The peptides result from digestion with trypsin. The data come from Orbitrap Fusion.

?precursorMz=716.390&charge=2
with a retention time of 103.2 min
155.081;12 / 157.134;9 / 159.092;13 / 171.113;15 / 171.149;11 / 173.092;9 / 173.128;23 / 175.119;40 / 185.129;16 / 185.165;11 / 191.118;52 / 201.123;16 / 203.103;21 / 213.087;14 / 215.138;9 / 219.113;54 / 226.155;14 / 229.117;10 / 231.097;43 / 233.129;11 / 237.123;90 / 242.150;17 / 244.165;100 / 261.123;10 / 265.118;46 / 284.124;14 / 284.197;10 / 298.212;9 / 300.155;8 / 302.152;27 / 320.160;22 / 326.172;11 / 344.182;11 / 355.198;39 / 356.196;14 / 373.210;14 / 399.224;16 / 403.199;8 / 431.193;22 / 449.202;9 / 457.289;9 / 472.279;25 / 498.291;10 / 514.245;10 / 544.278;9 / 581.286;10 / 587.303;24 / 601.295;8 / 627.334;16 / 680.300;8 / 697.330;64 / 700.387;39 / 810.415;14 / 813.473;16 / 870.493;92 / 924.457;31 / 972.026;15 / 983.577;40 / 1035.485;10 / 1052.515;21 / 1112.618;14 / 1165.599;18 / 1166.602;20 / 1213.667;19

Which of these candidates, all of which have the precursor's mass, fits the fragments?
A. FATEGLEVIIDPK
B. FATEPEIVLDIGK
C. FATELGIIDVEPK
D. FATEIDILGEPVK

FATELGIIDVEPK, choice C. Compare the matched b and y ions: 9 for A, 6 for B, 13 for C and 8 for D.

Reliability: near certain
Labelled peaks: 244.165 (y2), 870.493 (y8), 219.113 (b2), 191.118 (a2), 231.097 (TE internal), 983.577 (y9), 355.198 (y3-H2O), 700.387 (y6), 302.152 (b3-H2O), 472.279 (y4), 587.303 (y5), 320.160 (b3), 431.193 (b4-H2O), 203.103 (TE-CO internal), 1213.667 (y11), 399.224 (GIID internal), 201.123 (ID-CO internal), 813.473 (y7), 171.113 (LG internal), 213.087 (TE-H2O internal), 373.210 (y3), 1112.618 (y10), 226.155 (y2-H2O), 155.081 (AT-H2O internal), 326.172 (VEP internal), 344.182 (TEL internal), 284.197 (LGI internal), 229.117 (ID internal), 173.092 (AT internal), 544.278 (b5-H2O), 449.202 (b4), 300.155 (ELG internal), 601.295 (b6-H2O)